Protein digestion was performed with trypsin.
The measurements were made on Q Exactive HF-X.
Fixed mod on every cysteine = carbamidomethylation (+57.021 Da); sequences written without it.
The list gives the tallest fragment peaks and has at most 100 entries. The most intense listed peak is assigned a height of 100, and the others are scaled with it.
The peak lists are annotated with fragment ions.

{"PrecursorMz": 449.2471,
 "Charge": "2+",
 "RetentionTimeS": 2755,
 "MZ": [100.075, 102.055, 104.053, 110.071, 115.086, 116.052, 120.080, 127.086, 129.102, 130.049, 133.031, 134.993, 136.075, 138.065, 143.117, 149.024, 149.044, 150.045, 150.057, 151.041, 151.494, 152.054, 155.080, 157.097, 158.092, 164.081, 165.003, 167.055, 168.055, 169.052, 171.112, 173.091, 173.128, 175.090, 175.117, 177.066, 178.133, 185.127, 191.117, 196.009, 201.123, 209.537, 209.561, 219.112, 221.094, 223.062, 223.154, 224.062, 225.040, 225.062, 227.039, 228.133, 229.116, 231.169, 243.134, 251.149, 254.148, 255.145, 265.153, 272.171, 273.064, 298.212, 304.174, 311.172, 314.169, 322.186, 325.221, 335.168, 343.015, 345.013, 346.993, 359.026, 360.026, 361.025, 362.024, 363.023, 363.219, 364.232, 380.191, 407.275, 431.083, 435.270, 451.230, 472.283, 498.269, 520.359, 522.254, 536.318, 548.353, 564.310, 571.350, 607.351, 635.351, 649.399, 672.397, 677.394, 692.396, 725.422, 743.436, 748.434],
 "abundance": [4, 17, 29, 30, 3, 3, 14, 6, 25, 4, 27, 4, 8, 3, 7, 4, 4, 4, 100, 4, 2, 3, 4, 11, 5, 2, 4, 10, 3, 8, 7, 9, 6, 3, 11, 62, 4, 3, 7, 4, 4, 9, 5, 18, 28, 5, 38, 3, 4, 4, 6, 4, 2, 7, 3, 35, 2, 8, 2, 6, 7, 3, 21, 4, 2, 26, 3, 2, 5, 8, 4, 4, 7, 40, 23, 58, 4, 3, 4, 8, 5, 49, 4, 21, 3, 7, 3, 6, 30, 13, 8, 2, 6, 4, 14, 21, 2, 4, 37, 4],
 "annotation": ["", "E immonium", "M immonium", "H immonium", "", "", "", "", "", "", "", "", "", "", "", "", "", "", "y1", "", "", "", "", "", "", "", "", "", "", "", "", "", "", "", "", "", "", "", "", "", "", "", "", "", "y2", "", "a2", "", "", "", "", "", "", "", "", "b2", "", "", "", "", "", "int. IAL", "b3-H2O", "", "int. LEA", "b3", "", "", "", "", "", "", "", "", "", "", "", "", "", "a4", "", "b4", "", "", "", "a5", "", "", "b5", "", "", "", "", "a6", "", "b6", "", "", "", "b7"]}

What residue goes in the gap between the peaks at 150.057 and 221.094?
A residue mass of 71.037, that of alanine (A), matches the observed gap of 71.037.

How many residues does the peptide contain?
The peptide has 8 residues.

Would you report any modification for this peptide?
Nope.

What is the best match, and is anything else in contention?
HIALLEAM (confidence 98%)

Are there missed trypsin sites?
No.

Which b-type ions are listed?
b2, b3, b4, b5, b6 and b7.

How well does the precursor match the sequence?
Using the theoretical m/z of 449.2468, one obtains an error of +0.7 ppm.

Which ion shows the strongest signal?
m/z 150.057 represents y1, namely the last residue (M), charge 1+.